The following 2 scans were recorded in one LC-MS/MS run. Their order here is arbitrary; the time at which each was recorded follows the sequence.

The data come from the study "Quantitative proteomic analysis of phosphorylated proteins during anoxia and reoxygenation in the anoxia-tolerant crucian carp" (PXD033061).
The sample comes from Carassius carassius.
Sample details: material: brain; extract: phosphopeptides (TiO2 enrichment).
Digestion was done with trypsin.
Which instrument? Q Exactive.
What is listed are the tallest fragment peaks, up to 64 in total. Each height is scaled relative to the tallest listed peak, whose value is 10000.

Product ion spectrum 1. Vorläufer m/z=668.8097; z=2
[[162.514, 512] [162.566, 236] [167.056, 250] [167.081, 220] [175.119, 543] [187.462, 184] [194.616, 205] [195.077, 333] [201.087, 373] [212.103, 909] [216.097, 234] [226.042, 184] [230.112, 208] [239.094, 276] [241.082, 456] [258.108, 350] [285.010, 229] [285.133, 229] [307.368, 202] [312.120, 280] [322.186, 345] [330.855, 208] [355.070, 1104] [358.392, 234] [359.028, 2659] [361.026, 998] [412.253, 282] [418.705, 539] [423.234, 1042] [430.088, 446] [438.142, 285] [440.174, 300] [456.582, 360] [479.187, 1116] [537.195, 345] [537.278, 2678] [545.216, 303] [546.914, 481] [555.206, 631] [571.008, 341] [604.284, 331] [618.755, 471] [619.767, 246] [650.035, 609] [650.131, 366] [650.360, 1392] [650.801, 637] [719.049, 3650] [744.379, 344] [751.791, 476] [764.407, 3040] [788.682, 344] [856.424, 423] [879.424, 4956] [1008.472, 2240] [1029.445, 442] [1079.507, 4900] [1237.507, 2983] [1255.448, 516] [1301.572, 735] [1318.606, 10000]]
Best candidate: QEAEN[Deamidated]NLNTFR (0.98)
Peak identities: 175.12 (y(1)); 322.19 (y(2)); 423.23 (y(3)); 537.28 (y(4)); 650.36 (y(5)); 764.41 (y(6)); 879.42 (y(7)); 1008.47 (y(8)); 1079.51 (y(9)); 258.11 (b(2)); 241.08 (b(2)-NH3); 312.12 (b(3)-NH3); 440.17 (b(4)-H2O); 555.21 (b(5)-H2O); 230.11 (a(2))
Eluted at 42.7 min

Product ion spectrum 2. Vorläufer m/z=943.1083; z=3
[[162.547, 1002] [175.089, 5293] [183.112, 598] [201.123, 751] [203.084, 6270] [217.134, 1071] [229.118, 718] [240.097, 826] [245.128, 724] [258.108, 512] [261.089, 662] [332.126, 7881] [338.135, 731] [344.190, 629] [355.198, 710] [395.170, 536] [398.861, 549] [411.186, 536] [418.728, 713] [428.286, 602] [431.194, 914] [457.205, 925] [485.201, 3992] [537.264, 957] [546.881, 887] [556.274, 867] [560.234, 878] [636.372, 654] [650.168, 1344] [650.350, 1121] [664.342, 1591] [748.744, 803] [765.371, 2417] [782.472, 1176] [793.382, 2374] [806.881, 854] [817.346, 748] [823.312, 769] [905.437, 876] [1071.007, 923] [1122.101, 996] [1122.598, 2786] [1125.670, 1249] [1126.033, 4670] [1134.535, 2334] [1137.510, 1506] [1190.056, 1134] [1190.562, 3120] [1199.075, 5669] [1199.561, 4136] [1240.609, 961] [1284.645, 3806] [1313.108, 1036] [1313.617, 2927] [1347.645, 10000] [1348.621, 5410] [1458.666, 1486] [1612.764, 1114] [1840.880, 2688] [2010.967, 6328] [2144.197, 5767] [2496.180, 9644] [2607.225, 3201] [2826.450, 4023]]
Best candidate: AMEVEQEGLVEHQPLEQDDLNFEK (0.99)
Peak identities: 537.26 (y(4)); 650.35 (y(5)); 765.37 (y(6)); 1137.51 (y(9)); 1347.65 (y(11)); 1612.76 (y(13)); 806.88 (y(13)^2); 1840.88 (y(15)); 2010.97 (y(17)); 1134.54 (y(19)^2); 1199.08 (y(20)^2); 2496.18 (y(21)); 1313.11 (y(22)^2); 203.08 (b(2)); 332.13 (b(3)); 431.19 (b(4)); 560.23 (b(5)); 817.35 (b(7)); 1458.67 (y(12)-NH3); 1126.03 (y(19)-NH3^2); 1190.06 (y(20)-H2O^2); 1190.56 (y(20)-NH3^2); 2607.23 (y(22)-H2O); 175.09 (a(2)); 201.12 (int(EV-CO)); 229.12 (int(EV)); 240.10 (int(EQ-H2O)); 258.11 (int(EQ)); 261.09 (int(ME)); 1313.62 (y(22)^2+i)
Eluted at 97.3 min